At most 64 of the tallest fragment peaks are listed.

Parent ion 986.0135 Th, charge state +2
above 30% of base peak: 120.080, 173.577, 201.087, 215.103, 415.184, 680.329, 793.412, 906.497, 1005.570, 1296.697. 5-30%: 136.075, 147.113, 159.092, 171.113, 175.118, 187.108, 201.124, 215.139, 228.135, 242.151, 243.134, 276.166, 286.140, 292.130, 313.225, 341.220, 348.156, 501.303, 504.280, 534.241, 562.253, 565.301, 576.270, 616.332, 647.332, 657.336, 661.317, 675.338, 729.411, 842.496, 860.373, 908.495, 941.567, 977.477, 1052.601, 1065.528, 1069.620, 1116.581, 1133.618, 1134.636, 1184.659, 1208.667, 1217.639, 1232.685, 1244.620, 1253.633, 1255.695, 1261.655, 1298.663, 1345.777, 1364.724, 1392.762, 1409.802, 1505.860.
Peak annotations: 147.113 is y1; 565.301 is y5; 680.329 is y6; 793.412 is y7; 906.497 is y8; 1005.570 is y9; 1133.618 is y10; 1296.697 is y11; 215.103 is b2; 286.140 is b3; 415.184 is b4; 562.253 is b5; 675.338 is b6; 1065.528 is b9; 313.225 is y3-H2O; 501.303 is y5-CH4SO; 616.332 is y6-CH4SO; 729.411 is y7-CH4SO; 842.496 is y8-CH4SO; 941.567 is y9-CH4SO; 1069.620 is y10-CH4SO; 1232.685 is y11-CH4SO; 1345.777 is y12-CH4SO; 1392.762 is y12-NH3; 187.108 is a2; 171.113 is int(VA); 201.087 is int(AE); 228.135 is int(QV); 292.130 is int(YQ); 341.220 is int(QVL); 348.156 is int(AEF); 504.280 is int(LYQV); 120.080 is immonium F; 136.075 is immonium Y
Possible peptides:
* DVAEFLYQVLIDSM(ox)ALK	secure, 99%
Mods: oxidation on M14
Molecular formula: C90H143N19O28S
Calculated monoisotopic mass: 1970.0071 Da
Matched intensity: 64%
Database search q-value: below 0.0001
Precursor neutral mass: 1970.012 Da
Stretches of unproven order: D1-V2, S13-L16

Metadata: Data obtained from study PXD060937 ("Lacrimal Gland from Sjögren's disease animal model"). The sample material stems from Mus musculus. The sample: material: lacrimal gland; strain: NOR/LtJ (NOD-derived); health: Sjögren's disease model (dry eye); time: 38 weeks of age; extract: urea lysate, S-Trap tryptic digest. Proteolysis was carried out with trypsin. MS instrument: Orbitrap Fusion ETD | fragmentation: HCD.